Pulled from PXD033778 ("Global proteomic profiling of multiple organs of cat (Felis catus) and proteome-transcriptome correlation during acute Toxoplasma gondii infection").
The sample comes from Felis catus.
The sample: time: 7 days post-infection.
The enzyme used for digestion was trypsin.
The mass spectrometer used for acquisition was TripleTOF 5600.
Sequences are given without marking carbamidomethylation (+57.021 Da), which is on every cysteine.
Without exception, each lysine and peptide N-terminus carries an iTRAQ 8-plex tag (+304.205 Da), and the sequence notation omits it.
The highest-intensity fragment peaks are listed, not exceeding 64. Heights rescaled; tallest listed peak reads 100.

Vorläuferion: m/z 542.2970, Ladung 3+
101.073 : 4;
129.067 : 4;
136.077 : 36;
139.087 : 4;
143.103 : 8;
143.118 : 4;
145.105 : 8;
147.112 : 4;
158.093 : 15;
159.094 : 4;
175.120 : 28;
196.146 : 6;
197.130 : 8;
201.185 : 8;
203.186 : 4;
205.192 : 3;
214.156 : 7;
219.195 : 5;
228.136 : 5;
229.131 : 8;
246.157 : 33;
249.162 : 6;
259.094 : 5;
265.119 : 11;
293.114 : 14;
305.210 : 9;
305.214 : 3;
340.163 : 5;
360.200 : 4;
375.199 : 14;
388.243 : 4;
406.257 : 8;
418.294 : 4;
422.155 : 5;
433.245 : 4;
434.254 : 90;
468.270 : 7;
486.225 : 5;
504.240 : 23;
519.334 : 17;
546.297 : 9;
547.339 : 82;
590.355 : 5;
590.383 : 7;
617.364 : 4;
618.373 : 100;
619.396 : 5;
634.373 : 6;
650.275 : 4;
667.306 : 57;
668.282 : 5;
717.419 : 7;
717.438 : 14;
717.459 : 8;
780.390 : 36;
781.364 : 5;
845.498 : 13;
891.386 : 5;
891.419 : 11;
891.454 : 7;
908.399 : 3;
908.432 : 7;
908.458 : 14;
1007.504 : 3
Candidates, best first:
  ELAVQIYEEAR, probability 0.99
PTMs: only the fixed ones | Molecular formula: C65[13C]7H117N18[15N]O23 | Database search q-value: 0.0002 | Measured neutral mass: 1623.869 Da | Order not fixed by the main ion series: none
Explained peaks:
101.073 : 4 [n/a];
129.067 : 4 [n/a];
136.077 : 36 [imm Y];
139.087 : 4 [n/a];
143.103 : 8 [n/a];
143.118 : 4 [n/a];
145.105 : 8 [n/a];
147.112 : 4 [n/a];
158.093 : 15 [y1-NH3];
159.094 : 4 [y1-NH3 iso1];
175.120 : 28 [y1];
196.146 : 6 [n/a];
197.130 : 8 [n/a];
201.185 : 8 [n/a];
203.186 : 4 [n/a];
205.192 : 3 [n/a];
214.156 : 7 [n/a];
219.195 : 5 [n/a];
228.136 : 5 [int. VQ];
229.131 : 8 [y2-NH3];
246.157 : 33 [y2];
249.162 : 6 [n/a];
259.094 : 5 [int. EE];
265.119 : 11 [int. YE-CO];
293.114 : 14 [int. YE];
305.210 : 9 [n/a];
305.214 : 3 [tag ion];
340.163 : 5 [n/a];
360.200 : 4 [n/a];
375.199 : 14 [y3];
388.243 : 4 [n/a];
406.257 : 8 [a1];
418.294 : 4 [n/a];
422.155 : 5 [int. YEE];
433.245 : 4 [n/a];
434.254 : 90 [b1];
468.270 : 7 [n/a];
486.225 : 5 [y4-H2O];
504.240 : 23 [y4];
519.334 : 17 [a2];
546.297 : 9 [n/a];
547.339 : 82 [b2];
590.355 : 5 [n/a];
590.383 : 7 [a3];
617.364 : 4 [n/a];
618.373 : 100 [b3];
619.396 : 5 [n/a];
634.373 : 6 [n/a];
650.275 : 4 [y5-NH3];
667.306 : 57 [y5];
668.282 : 5 [n/a];
717.419 : 7 [n/a];
717.438 : 14 [b4];
717.459 : 8 [n/a];
780.390 : 36 [y6];
781.364 : 5 [n/a];
845.498 : 13 [b5];
891.386 : 5 [n/a];
891.419 : 11 [y7-NH3];
891.454 : 7 [n/a];
908.399 : 3 [n/a];
908.432 : 7 [n/a];
908.458 : 14 [y7];
1007.504 : 3 [y8]